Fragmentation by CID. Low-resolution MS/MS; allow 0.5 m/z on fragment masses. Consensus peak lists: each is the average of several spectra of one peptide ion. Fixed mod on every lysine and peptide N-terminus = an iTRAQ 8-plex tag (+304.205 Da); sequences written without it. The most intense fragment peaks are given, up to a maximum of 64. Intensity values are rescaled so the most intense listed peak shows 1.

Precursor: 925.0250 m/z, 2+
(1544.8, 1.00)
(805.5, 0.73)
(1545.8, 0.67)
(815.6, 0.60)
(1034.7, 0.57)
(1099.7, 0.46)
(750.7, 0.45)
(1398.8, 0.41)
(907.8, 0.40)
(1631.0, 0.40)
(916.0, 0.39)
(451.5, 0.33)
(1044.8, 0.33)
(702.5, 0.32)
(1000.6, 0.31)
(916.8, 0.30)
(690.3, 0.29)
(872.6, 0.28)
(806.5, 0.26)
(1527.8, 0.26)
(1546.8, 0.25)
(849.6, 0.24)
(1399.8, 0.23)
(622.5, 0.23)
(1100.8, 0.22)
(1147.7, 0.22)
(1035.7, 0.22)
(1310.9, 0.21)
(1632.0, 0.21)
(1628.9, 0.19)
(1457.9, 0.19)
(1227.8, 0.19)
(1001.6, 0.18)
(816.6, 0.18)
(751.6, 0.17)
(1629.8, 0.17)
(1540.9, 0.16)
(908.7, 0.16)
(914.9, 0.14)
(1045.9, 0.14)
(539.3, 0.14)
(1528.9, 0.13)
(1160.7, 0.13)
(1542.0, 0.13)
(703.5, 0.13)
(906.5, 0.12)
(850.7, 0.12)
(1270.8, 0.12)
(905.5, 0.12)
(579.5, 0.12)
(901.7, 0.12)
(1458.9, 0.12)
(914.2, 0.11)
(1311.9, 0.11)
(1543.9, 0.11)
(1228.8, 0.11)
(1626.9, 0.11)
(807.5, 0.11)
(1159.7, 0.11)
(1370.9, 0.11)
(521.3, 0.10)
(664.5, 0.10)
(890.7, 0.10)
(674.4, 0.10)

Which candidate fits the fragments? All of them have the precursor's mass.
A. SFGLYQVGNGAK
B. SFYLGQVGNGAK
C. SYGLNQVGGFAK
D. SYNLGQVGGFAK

B (SFYLGQVGNGAK). Matching b and y ions: 12 for A, 16 for B, 3 for C and 3 for D.

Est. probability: 99%
Assigned peaks: 451.5 is y1 | 579.5 is y3 | 750.7 is y5 | 849.6 is y6 | 1034.7 is y8 | 1147.7 is y9 | 1310.9 is y10 | 1457.9 is y11 | 539.3 is b2 | 702.5 is b3 | 815.6 is b4 | 872.6 is b5 | 1000.6 is b6 | 1099.7 is b7 | 1270.8 is b9 | 1398.8 is b11 | 521.3 is b2-H2O | 674.4 is a3 | 916.0 is parent-H2O²⁺ | 703.5 is b3 M+1 | 751.6 is y5 M+1 | 816.6 is b4 M+1 | 850.7 is y6 M+1 | 1001.6 is b6 M+1 | 1035.7 is y8 M+1 | 1100.8 is b7 M+1 | 1311.9 is y10 M+1 | 1399.8 is b11 M+1 | 1458.9 is y11 M+1